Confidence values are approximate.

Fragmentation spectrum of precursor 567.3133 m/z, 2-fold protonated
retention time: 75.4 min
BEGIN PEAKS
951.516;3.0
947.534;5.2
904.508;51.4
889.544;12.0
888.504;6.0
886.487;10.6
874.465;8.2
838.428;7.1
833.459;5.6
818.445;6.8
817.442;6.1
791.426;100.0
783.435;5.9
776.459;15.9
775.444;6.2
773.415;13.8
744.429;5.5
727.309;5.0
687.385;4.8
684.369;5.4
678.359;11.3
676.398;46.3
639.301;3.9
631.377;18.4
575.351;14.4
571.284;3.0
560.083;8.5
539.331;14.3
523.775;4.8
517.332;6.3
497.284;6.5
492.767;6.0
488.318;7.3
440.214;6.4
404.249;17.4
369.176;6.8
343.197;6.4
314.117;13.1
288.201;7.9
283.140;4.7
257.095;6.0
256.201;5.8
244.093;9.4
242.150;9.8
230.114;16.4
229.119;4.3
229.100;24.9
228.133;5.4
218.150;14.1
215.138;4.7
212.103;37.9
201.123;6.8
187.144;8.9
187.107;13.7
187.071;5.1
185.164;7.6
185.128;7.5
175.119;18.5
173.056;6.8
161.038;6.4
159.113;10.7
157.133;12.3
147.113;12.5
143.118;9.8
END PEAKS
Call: (+43.01)-SVIDTSTIVR
Confidence: 99%
PTMs: carbamylation on the N-terminus
Precursor error: +2.9 ppm
Bond coverage: 6 of 9
From protein: Striatin (STRN, O43815)
Precursor neutral mass: 1132.612 Da
Ions assigned:
  791.426 y7
  904.508 y8
  676.398 y6
  212.103 b2-H2O
  175.119 y1
  230.114 b2
  575.351 y5
  773.415 y7-H2O
  187.144 int. TI-CO
  488.318 y4
  201.123 int. ID-CO
  440.214 b4-H2O
  343.197 b3
  215.138 int. TI
  229.119 int. ID

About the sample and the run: The sample originates from Homo sapiens. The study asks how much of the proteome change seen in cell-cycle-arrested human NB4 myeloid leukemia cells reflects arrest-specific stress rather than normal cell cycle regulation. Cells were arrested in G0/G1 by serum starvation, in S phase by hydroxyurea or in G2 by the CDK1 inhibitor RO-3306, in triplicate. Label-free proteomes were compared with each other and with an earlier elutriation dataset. The sample: strain: NB4; material: cells; medium: RPMI-1640; method: label-free nanoLC-MS/MS, Q Exactive, Top10 HCD. Proteins were cut into peptides with trypsin. MS2 fragmentation method: HCD.